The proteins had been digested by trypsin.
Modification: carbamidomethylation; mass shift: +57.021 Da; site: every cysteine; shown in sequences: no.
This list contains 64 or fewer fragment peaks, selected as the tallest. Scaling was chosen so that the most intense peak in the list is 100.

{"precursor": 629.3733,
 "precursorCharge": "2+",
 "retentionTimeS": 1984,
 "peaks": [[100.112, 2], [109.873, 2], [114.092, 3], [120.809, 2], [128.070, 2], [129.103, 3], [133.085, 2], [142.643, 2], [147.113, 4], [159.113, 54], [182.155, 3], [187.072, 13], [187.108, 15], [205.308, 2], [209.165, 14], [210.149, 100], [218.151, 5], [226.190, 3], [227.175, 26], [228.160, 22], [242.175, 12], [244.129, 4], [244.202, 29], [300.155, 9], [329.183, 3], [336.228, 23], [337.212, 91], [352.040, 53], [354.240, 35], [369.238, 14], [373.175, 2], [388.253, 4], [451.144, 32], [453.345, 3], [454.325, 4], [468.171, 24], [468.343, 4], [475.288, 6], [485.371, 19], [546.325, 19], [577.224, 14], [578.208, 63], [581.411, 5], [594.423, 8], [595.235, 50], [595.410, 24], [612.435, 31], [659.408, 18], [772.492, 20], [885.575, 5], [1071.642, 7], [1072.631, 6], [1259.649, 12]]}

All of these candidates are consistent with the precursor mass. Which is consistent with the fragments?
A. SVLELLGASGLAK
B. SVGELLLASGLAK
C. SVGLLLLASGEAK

B

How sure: secure
Peaks accounted for:
147.113,y1+
218.151,y2+
388.253,y4+
475.288,y5+
546.325,y6+
659.408,y7+
772.492,y8+
885.575,y9+
1071.642,y11+
187.108,b2+
244.129,b3+
373.175,b4+
129.103,y1-H2O+
159.113,a2+